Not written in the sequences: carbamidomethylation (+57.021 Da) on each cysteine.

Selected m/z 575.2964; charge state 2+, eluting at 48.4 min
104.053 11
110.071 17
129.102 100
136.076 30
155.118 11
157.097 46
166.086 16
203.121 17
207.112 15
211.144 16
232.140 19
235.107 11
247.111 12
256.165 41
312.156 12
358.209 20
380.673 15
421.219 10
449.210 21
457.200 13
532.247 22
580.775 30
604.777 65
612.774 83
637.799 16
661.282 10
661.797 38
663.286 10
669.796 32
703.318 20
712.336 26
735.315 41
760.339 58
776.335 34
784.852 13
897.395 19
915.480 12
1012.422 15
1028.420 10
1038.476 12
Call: YAEESVLPNK - 60% or something unlisted - 40%
Observed mass: 1148.578 Da
Peak labels: y1-H2O = 129.102; imm(Y) = 136.076; a2 = 207.112; b2 = 235.107; y3 = 358.209; b6-H2O = 661.282; y8 = 915.480
Likely interfering peptide: GVVM[Oxidation]NPVDHPMGGGEGR [z=3] - b2 = 157.097; y2 = 232.140; b3 = 256.165; y6 = 532.247; y7 = 663.286; y8 = 760.339; y9 = 897.395; y10 = 1012.422

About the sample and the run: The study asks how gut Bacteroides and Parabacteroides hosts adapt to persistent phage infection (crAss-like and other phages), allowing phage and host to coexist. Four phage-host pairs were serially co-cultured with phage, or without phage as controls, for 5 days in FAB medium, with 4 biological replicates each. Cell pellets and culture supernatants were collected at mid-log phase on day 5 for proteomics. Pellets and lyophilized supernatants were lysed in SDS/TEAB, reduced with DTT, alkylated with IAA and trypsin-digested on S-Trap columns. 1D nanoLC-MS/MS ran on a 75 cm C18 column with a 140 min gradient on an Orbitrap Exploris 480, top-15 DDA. Cleaved with trypsin. Instrument used: Orbitrap Exploris 480. Fragmentation used: HCD.